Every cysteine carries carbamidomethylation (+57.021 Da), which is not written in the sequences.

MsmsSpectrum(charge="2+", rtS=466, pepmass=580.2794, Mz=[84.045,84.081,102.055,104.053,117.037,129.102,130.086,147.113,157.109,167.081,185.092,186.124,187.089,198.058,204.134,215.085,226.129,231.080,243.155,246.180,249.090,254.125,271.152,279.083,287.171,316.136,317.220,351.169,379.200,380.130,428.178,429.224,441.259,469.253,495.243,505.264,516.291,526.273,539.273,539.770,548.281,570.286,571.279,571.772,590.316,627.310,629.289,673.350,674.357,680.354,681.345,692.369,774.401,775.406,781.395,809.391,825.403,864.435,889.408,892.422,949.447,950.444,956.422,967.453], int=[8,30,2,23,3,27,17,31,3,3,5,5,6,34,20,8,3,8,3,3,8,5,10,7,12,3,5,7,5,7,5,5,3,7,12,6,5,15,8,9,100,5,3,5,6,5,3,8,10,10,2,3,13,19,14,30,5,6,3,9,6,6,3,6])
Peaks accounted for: {"147.113": "y1", "204.134": "y2", "351.169": "y3", "889.408": "y9", "271.152": "b2", "469.253": "b4", "526.273": "b5", "680.354": "b7", "809.391": "b8", "956.422": "b9", "129.102": "y1-H2O", "130.086": "y1-NH3", "186.124": "y2-H2O", "287.171": "y3-CH4SO", "570.286": "y6-CH4SO", "627.310": "y7-CH4SO", "254.125": "b2-NH3", "892.422": "b9-CH4SO", "949.447": "b10-CH4SO", "243.155": "a2", "441.259": "a4", "781.395": "a8", "548.281": "precursor-CH4SO 2+", "571.279": "precursor-H2O 2+", "571.772": "precursor-NH3 2+", "84.045": "imm E-H2O", "84.081": "imm K-NH3", "102.055": "imm E", "104.053": "imm M", "950.444": "b10-CH4SO isotope"}
Rank 1: RNPTGPGEM[Oxidation]GK
How sure: 0.99
Precursor error: -0.8 ppm; Order not fixed by the main ion series: R1-N2, P3-T4, P6-G7

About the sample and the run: Biological source: Mytilus edulis. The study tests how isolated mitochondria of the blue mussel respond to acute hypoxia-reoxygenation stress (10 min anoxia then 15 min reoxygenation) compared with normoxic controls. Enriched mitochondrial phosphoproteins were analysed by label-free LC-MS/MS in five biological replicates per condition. The proteins underwent trypsin digestion. Analysis was carried out on Q Exactive.